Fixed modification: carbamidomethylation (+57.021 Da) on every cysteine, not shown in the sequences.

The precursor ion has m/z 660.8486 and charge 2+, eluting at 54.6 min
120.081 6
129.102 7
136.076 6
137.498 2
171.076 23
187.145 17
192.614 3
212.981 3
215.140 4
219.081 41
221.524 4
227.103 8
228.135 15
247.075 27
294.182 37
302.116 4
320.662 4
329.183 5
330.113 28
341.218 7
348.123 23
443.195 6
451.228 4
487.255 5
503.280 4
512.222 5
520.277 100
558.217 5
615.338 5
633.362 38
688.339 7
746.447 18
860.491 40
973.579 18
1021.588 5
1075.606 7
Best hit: DMTLNILPEFK (99%)
Mods: none | Elemental formula: C60H97N13O18S | Calculated mass: 1319.6795 Da | Mass error: +2.4 ppm | Bond coverage: 7 of 10 | From protein: P2Y purinoceptor 1 (P2RY1, P47900) | Protein positions: 356-366 | Protein's organism: Homo sapiens | Observed mass: 1319.683 Da | Order not fixed by the main ion series: D1-M2, P8-E9, F10-K11
Explained peaks:
120.081 6 immonium F
129.102 7 y1-H2O
136.076 6 none
137.498 2 none
171.076 23 none
187.145 17 TL-CO internal
192.614 3 none
212.981 3 none
215.140 4 TL internal
219.081 41 a2
221.524 4 none
227.103 8 PE internal
228.135 15 LN internal
247.075 27 b2
294.182 37 y2
302.116 4 none
320.662 4 none
329.183 5 TLN internal
330.113 28 b3-H2O
341.218 7 LNI internal
348.123 23 b3
443.195 6 b4-H2O
451.228 4 none
487.255 5 LPEF internal
503.280 4 none
512.222 5 none
520.277 100 y4
558.217 5 none
615.338 5 none
633.362 38 y5
688.339 7 b6
746.447 18 y6
860.491 40 y7
973.579 18 y8
1021.588 5 none
1075.606 7 none

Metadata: The sample was obtained from Homo sapiens. Method used for fragmentation: HCD.